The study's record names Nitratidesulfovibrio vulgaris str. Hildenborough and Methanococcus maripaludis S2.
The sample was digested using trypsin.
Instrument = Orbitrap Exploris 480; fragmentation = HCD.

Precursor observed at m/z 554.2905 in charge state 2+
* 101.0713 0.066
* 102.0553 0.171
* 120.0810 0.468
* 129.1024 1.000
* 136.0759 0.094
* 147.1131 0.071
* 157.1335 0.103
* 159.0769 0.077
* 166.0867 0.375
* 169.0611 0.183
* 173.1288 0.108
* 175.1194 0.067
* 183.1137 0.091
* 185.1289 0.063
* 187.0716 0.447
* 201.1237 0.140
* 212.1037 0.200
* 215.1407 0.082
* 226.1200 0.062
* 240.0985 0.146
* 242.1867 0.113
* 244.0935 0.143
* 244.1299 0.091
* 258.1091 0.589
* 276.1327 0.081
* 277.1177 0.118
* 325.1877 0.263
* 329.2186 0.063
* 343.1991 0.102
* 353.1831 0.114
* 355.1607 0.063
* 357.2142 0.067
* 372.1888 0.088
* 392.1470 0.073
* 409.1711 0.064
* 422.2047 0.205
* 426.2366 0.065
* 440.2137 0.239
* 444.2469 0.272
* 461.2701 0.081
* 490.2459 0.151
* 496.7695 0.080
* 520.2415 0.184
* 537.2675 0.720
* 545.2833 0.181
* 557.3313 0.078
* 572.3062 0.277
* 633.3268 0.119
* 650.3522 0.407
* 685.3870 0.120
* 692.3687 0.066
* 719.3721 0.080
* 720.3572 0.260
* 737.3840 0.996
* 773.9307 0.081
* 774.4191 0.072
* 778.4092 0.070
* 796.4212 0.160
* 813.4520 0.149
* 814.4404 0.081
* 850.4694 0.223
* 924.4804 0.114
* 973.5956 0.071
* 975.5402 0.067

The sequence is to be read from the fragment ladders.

The precursor is at m/z 554.2905, its charge is 2+, and its neutral mass is 1106.566 Da.

Starting from water plus a proton (19.018), the y series reads from the C-terminus:
y1 166.0867: +147.0689 = F
y3 409.1711: +243.0844 = a mass that would fit D + Q, or E + N, or G + W
y4 537.2675: +128.0964 = K
y5 650.3522: +113.0847 = L/I
y6 737.3840: +87.0318 = S
y7 850.4694: +113.0854 = L/I
Delta mass, final y ion to intact peptide (MH+): 257.10 = a mass that would fit A + W, or E + Q

b ladder (N-terminus first), start = proton (1.007):
b ion 187.0716: +186.0643 = a mass that would fit W, or A + D, or E + G
b ion 258.1091: +71.0375 = A

Combined: [186.0643 Da]ALSLK[243.0844 Da]F. These steps give only the mass of each gap. I and L are not distinguished.

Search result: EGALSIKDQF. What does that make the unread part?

EG weighs 186.064, for the gap of 186.0643.
DQ weighs 243.086, for the gap of 243.0844.
The whole peptide comes to 1106.561 Da, against 1106.566 measured.

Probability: 0.99
Interpreted peaks: Imm-Q (101.0713), a1 (102.0553), Imm-F (120.0810), internal AL-CO (157.1335), a2 (159.0769), y1 (166.0867), b2-H2O (169.0611), internal LS-CO (173.1288), internal LS-H2O (183.1137), internal AL (185.1289), b2 (187.0716), internal LS (201.1237), b3-H2O (240.0985), internal IK (242.1867), internal DQ (244.0935), internal KD (244.1299), b3 (258.1091), y2-H2O (276.1327), y2-NH3 (277.1177), internal SIK (329.2186), b4-H2O (353.1831), internal IKD (357.2142), internal KDQ (372.1888), y3-NH3 (392.1470), y3 (409.1711), b5-H2O (440.2137), internal SIKD (444.2469), y4-NH3 (520.2415), y4 (537.2675), parent-H2O^2 (545.2833), y5-NH3 (633.3268), y5 (650.3522), y6-H2O (719.3721), y6-NH3 (720.3572), y6 (737.3840), b8-H2O (796.4212), y7 (850.4694), b9-H2O (924.4804)